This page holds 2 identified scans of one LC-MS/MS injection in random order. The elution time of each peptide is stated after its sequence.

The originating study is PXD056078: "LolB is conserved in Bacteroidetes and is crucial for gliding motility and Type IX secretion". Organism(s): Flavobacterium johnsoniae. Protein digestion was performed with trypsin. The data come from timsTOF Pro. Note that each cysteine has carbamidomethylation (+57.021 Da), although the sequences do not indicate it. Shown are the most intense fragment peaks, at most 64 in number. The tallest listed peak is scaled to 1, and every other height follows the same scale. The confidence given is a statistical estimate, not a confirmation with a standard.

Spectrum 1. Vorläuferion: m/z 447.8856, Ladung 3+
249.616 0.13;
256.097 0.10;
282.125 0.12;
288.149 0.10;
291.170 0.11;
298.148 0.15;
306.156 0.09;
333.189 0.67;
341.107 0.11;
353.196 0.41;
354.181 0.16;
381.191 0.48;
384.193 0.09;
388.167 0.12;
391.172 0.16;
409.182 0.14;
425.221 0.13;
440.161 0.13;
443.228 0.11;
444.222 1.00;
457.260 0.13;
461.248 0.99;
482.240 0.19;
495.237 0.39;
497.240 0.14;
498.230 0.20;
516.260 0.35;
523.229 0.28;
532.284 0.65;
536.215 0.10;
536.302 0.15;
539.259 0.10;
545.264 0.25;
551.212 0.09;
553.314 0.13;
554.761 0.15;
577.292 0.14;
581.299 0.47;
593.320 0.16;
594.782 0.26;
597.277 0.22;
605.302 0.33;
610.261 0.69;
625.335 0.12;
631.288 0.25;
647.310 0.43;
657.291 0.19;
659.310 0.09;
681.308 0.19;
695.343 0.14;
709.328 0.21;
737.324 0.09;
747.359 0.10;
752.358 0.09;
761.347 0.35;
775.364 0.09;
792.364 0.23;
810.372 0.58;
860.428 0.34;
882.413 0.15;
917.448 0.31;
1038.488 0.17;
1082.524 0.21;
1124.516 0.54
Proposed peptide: TVSHGVNDAQGTR
Estimated probability: 99%
Peak labels:
| m/z | ion |
|---|---|
| 333.189 | y3 |
| 381.191 | int(VSHG) |
| 425.221 | b4 |
| 443.228 | y4-H2O |
| 444.222 | y4-NH3 |
| 461.248 | y4 |
| 482.240 | b5 |
| 532.284 | y5 |
| 553.314 | a6 |
| 581.299 | b6 |
| 647.310 | y6 |
| 695.343 | b7 |
| 761.347 | y7 |
| 792.364 | b8-H2O |
| 810.372 | b8 |
| 860.428 | y8 |
| 917.448 | y9 |
| 1124.516 | y11-NH3 |
RT: 8.4 min

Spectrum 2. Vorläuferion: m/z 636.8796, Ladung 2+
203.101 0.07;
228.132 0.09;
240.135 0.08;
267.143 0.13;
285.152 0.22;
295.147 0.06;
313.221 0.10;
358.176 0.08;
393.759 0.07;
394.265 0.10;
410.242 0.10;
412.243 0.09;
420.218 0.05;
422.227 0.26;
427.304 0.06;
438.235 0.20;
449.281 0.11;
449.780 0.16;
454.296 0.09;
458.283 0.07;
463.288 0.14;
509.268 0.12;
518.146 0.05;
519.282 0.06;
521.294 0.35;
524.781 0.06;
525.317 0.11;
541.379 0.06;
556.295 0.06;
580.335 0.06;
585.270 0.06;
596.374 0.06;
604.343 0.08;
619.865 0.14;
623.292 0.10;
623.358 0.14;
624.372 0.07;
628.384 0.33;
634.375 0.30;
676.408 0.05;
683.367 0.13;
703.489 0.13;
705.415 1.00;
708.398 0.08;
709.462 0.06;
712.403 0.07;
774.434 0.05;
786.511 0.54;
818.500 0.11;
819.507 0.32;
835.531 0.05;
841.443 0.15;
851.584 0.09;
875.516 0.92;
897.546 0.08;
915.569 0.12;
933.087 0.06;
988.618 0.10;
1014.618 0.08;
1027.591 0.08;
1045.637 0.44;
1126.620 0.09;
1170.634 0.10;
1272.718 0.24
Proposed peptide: LNGLGIAIVSTSK
Estimated probability: 99%
Peak labels:
| m/z | ion |
|---|---|
| 228.132 | b2 |
| 267.143 | b3-H2O |
| 285.152 | b3 |
| 422.227 | y4 |
| 438.235 | b5-NH3 |
| 521.294 | y5 |
| 580.335 | y12 2+ |
| 634.375 | y6 |
| 705.415 | y7 |
| 818.500 | y8 |
| 875.516 | y9 |
| 988.618 | y10 |
| 1045.637 | y11 |
RT: 39.8 min